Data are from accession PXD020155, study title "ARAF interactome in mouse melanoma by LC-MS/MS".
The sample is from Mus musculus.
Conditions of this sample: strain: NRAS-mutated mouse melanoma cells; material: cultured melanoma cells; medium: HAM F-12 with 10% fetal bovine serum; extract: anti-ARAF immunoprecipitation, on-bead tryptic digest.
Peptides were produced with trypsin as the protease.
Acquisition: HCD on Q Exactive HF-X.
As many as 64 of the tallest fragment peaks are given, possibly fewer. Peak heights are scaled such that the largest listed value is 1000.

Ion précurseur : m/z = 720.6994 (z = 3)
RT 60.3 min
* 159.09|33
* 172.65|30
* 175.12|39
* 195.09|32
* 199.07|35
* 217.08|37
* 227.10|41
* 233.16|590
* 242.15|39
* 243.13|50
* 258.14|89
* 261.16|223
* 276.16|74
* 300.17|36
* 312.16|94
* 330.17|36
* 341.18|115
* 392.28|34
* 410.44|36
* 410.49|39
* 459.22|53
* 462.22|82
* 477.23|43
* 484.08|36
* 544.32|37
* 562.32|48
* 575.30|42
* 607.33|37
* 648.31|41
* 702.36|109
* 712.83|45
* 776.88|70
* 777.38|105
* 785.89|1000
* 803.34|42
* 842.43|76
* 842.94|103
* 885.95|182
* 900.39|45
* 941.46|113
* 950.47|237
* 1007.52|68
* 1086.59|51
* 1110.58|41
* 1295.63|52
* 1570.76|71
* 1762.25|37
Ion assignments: int. ES-H2O at 199.07, int. ES at 217.08, int. PE at 227.10, a2 at 233.16, int. LE at 243.13, y2-H2O at 258.14, b2 at 261.16, y2 at 276.16, b4-H2O at 459.22, y4 at 462.22, b4 at 477.23, y5 at 575.30, y13-H2O++ at 776.88, y13-NH3++ at 777.38, y13++ at 785.89, y14++ at 842.43, y14++ isotope at 842.94, y15++ at 885.95, y16-H2O++ at 941.46, y16++ at 950.47, y9 at 1086.59, y13 at 1570.76
Candidate: FLESLPEEEQQRVLGEEK 0.90
Molecular formula: C94H150N24O34; Theoretical neutral mass: 2159.0746 Da; Matched intensity: 74%; Bond coverage: 8 of 17; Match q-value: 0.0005; Protein match: Nucleolar transcription factor 1 (Ubtf, P25976); Residues: 361-378; Taxon: Mus musculus